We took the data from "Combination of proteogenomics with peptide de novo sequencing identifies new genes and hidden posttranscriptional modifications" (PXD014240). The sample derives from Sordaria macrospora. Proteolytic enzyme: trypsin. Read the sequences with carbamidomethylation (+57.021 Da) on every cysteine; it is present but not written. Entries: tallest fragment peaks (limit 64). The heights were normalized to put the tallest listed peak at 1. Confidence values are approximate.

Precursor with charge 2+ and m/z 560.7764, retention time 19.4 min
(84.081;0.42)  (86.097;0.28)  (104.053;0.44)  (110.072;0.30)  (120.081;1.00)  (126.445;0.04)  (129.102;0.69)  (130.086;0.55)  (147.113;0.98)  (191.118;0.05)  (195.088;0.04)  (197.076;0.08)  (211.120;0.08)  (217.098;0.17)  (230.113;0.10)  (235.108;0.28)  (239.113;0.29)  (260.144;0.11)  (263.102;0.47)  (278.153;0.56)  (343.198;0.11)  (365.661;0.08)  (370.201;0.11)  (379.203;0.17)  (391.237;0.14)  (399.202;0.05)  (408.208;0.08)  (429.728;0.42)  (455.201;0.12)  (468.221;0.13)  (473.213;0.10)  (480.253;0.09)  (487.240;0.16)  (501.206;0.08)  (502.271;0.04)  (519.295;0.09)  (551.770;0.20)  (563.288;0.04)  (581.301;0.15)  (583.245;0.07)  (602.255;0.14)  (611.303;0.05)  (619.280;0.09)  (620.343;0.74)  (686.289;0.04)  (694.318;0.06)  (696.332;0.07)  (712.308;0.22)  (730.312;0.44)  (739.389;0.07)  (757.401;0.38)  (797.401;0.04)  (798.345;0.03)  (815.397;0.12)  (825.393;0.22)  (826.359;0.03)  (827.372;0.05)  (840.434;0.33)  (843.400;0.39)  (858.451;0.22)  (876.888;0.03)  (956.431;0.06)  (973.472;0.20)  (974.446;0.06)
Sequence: FDTHTQIMK (prob. 99%)
Mods: none
Chemical formula: C49H77N13O15S
Calculated mass: 1119.5383 Da
Protein's organism: Sordaria macrospora
Precursor neutral mass: 1119.538 Da
Fragment ions: 84.081: K-NH3 immonium; 86.097: L/I immonium; 104.053: M immonium; 110.072: H immonium; 120.081: F immonium; 129.102: y1-H2O; 130.086: y1-NH3; 147.113: y1; 211.120: int(TH-CO); 230.113: int(TQ); 235.108: a2; 239.113: int(TH); 260.144: y2-H2O; 263.102: b2; 278.153: y2; 343.198: int(TQI); 365.661: b6(2+); 370.201: y6-H2O(2+); 379.203: y6(2+); 391.237: y3; 429.728: y7(2+); 468.221: int(THTQ); 473.213: a4; 480.253: int(HTQI); 487.240: y8(2+); 501.206: b4; 502.271: y4-NH3; 519.295: y4; 551.770: precursor-H2O(2+); 602.255: b5; 620.343: y5; 712.308: b6-H2O; 730.312: b6; 739.389: y6-H2O; 757.401: y6; 825.393: b7-H2O; 840.434: y7-H2O; 843.400: b7; 858.451: y7; 956.431: b8-H2O; 973.472: y8; 974.446: b8